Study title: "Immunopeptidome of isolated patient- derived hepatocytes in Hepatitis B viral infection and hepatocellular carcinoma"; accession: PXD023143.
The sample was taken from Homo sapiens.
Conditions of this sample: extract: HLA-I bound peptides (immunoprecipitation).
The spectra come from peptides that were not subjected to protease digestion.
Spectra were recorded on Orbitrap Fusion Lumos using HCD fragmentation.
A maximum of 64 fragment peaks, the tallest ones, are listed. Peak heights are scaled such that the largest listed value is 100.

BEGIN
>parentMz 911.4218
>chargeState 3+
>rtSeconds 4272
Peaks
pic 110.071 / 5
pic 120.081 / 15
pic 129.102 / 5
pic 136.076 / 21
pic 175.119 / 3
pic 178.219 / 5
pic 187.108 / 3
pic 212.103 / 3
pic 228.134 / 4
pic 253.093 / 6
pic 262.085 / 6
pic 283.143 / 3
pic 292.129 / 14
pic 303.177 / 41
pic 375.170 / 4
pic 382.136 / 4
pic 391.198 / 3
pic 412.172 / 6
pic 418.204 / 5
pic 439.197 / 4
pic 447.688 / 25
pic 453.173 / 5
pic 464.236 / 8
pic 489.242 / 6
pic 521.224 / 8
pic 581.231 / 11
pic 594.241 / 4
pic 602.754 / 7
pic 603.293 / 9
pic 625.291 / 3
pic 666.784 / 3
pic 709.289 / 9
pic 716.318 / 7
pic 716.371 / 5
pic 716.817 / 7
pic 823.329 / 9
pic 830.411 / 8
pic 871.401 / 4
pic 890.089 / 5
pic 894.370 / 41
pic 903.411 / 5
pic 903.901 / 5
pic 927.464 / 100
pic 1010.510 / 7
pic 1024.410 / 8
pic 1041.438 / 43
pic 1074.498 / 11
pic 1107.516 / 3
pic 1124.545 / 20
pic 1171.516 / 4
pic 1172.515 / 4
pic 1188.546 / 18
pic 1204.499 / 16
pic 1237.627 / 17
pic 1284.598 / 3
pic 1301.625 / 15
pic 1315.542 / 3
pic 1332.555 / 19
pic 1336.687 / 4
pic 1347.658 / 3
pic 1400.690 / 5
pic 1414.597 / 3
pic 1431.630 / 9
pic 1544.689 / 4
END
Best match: HDEAQQNAFYQVLNM[+15.9949]PNLNADQR (99%)
Share of listed intensity explained: 91% | From protein: Immunoglobulin G-binding protein A (spa, P38507) | Location: 39-61 | Measured neutral mass: 2731.244 Da | Order not fixed by the main ion series: H1-D2, L18-N19
Peak annotations: {"110.071": "imm H", "120.081": "imm F", "136.076": "imm Y", "175.119": "y1", "212.103": "internal-PN", "228.134": "internal-QV", "253.093": "b2", "262.085": "internal-NM[+15.9949]", "292.129": "internal-YQ", "303.177": "y2", "375.170": "internal-LNM[+15.9949]", "382.136": "b3", "391.198": "internal-YQV", "412.172": "b7++", "418.204": "y3", "439.197": "internal-FYQ", "447.688": "b8++", "453.173": "b4", "464.236": "y8++", "489.242": "y4", "521.224": "b9++", "581.231": "b5", "594.241": "b10-NH3++", "602.754": "b10++", "625.291": "internal-PNLNAD", "666.784": "b11++", "709.289": "b6", "716.318": "b12++", "716.371": "y6", "716.817": "b12++ M+1", "823.329": "b7", "830.411": "y7", "890.089": "prec-CH4SO+++", "894.370": "b8", "927.464": "y8", "1024.410": "b9-NH3", "1041.438": "b9", "1074.498": "y9", "1124.545": "y10-CH4SO", "1171.516": "y10-NH3", "1172.515": "y10-NH3 M+1", "1188.546": "y10", "1204.499": "b10", "1237.627": "y11-CH4SO", "1284.598": "y11-NH3", "1301.625": "y11", "1315.542": "b11-NH3", "1332.555": "b11", "1400.690": "y12", "1414.597": "b12-NH3", "1431.630": "b12"}